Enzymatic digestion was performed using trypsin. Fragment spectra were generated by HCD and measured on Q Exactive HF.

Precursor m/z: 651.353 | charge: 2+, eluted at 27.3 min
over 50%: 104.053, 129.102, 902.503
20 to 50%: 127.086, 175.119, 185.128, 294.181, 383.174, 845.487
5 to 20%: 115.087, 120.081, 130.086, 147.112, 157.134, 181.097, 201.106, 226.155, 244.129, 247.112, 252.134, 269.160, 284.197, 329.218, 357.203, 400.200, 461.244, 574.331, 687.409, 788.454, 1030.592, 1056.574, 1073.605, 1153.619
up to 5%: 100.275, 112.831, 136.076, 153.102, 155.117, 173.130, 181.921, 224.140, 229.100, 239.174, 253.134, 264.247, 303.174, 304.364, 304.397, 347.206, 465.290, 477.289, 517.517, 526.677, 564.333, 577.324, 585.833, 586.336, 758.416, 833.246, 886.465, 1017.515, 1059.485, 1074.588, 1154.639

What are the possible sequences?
{"MPK[+43.0058]GGTLINTAR": 0.90}

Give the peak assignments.
104.053 = Imm-M, 175.119 = y1, 201.106 = a2, 229.100 = b2, 269.160 = int(PK[+43.0058]), 347.206 = y3, 383.174 = b3-NH3, 400.200 = b3, 461.244 = y4, 574.331 = y5, 577.324 = y11-NH3²⁺, 585.833 = y11²⁺, 586.336 = y11²⁺ isotope, 687.409 = y6, 788.454 = y7, 845.487 = y8, 902.503 = y9, 1056.574 = y10-NH3, 1073.605 = y10, 1153.619 = y11-NH3

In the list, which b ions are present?
b2 and b3.